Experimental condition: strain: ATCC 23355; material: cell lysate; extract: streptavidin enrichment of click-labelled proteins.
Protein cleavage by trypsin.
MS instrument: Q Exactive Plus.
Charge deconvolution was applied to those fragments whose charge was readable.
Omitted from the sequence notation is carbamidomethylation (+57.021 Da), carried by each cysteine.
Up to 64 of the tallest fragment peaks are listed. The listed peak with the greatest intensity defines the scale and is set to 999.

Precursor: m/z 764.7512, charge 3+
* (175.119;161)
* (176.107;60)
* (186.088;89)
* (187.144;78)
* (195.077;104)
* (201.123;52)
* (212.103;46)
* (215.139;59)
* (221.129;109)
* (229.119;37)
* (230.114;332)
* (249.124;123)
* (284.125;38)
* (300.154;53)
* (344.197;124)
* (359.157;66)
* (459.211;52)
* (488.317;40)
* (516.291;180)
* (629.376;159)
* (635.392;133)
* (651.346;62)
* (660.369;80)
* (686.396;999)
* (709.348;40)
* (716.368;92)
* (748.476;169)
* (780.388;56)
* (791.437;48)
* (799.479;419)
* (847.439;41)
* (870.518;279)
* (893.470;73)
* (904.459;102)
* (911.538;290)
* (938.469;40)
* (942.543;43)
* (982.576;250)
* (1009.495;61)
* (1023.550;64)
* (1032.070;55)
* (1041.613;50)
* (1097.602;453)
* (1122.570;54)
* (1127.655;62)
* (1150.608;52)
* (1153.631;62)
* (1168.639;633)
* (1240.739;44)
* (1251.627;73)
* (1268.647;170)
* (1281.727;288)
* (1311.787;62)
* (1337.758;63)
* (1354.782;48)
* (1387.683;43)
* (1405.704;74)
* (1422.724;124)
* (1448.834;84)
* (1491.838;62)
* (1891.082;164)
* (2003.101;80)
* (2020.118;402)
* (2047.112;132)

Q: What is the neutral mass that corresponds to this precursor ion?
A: Result 2291.232 Da; calc: (m/z − 1.00728) × 3.

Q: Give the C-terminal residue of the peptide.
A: Arginine (R).

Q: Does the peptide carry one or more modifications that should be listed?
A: Yes, list carbamylation on K12.

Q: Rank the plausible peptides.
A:
1) TQETDLLHAIEK[+43.0058]ALGINQVR [0.90]

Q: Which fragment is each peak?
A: [(175.119, "y1"), (201.123, "int. DL-CO"), (212.103, "b2-H2O"), (229.119, "int. DL"), (230.114, "b2"), (359.157, "b3"), (459.211, "int. ETDL"), (516.291, "y4"), (629.376, "y5"), (686.396, "y6"), (799.479, "y7"), (870.518, "y8"), (1009.495, "b9"), (1023.550, "y18-NH3 2+"), (1032.070, "y18 2+"), (1041.613, "y9"), (1153.631, "y10-NH3"), (1251.627, "b11"), (1337.758, "y12-NH3"), (1354.782, "y12"), (1405.704, "b12-NH3"), (1422.724, "b12"), (1491.838, "y13")]

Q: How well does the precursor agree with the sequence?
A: The calculated m/z equals 764.7484; accordingly, the error equals +3.7 ppm.

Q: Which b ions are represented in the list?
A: b2, b3, b9, b11 and b12.

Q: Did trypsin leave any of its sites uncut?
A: It has none.

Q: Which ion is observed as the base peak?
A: That peak, m/z 686.396, is y6: the last 6 residues (GINQVR), charge 1+.